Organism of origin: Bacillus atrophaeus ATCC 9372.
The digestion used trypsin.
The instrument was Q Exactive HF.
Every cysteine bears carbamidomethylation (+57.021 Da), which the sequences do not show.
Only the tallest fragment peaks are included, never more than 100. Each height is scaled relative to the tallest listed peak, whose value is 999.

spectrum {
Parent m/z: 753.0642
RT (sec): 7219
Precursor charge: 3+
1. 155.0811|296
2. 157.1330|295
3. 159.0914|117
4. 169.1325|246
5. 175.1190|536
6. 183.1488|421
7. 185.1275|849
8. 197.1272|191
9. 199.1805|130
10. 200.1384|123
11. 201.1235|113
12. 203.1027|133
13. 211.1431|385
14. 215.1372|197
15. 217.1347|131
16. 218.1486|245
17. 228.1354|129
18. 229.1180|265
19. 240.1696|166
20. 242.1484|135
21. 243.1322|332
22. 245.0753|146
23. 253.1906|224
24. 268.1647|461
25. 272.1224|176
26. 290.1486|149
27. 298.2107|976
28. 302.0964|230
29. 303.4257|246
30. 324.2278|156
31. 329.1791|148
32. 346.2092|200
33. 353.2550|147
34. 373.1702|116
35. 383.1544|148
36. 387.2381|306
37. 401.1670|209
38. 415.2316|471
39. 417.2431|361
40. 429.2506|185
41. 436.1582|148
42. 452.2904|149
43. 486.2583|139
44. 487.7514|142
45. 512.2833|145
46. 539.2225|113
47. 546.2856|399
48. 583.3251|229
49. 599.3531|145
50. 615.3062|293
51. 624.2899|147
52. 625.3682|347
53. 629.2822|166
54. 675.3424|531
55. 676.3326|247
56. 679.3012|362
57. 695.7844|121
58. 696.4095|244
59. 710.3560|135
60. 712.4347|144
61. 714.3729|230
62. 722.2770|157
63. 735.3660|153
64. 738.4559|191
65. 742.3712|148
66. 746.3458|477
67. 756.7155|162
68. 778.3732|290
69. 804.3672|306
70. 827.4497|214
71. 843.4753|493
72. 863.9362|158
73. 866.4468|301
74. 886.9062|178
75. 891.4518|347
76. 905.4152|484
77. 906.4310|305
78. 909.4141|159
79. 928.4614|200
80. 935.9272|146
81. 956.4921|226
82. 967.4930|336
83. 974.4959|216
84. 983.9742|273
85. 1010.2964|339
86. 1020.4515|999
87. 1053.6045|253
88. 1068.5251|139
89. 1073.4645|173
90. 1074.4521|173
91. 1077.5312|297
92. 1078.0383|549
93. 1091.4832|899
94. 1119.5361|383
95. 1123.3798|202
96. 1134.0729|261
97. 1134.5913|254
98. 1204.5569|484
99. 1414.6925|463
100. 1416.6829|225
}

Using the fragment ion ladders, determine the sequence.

Precursor m/z = 753.0642, charge = 3+, neutral mass = 2256.171 Da.

y series, C-terminal residue first, counted from water plus a proton (19.018):
y2 218.1486: +199.1308 = a mass that would fit A + K
y3 346.2092: +128.0606 = Q
y4 417.2431: +71.0339 = A
y5 546.2856: +129.0425 = E
y7 804.3672: +258.0816 = a gap consistent with E + E
y8 905.4152: +101.0480 = T
y9 1020.4515: +115.0363 = D
y10 1091.4832: +71.0317 = A
y11 1204.5569: +113.0737 = L/I
y13 1414.6925: +210.1356 = a mass that would fit L/I + P
Intact peptide (MH+) less the final y ion: 842.49 = a gap (residues unknown)

b-ion ladder, read starting at the N-terminus, from a single proton (1.007):
b2 185.1275: +184.1202 = a mass that would fit A + L/I
b3 298.2107: +113.0832 = L/I
b4 429.2506: +131.0399 = M
b6 583.3251: +154.0745 = a mass that would fit G + P
b7 696.4095: +113.0844 = L/I
b8 843.4753: +147.0658 = F
b10 1053.6045: +210.1292 = a mass that would fit L/I + P

The steps fix {184.1202}LM{154.0745}LF{210.1292}LADT{258.0816}EAQ{199.1308}, where a mass stands for residues that they leave open. L = Leu or Ile.

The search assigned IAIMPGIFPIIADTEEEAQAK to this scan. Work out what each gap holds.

IA weighs 184.121, for the gap of 184.1202.
PG weighs 154.074, for the gap of 154.0745.
PI weighs 210.137, for the gap of 210.1292.
EE weighs 258.085, for the gap of 258.0816.
AK weighs 199.132, for the gap of 199.1308.
Whole peptide: calculated 2256.171 Da, measured 2256.171.

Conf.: confident, 99%
Identified fragments:
- 157.1330: a2
- 185.1275: b2
- 200.1384: y2-18
- 201.1235: y2-17
- 218.1486: y2
- 268.1647: int PGI
- 298.2107: b3
- 324.2278: int PII
- 329.1791: y3-17
- 346.2092: y3
- 415.2316: int PGIF
- 417.2431: y4
- 429.2506: b4
- 512.2833: int PGIFP
- 546.2856: y5
- 583.3251: b6
- 625.3682: int PGIFPI
- 696.4095: b7
- 804.3672: y7
- 843.4753: b8
- 866.4468: y16^2+
- 905.4152: y8
- 1020.4515: y9
- 1053.6045: b10
- 1073.4645: y10-18
- 1074.4521: y10-17
- 1091.4832: y10
- 1204.5569: y11
- 1414.6925: y13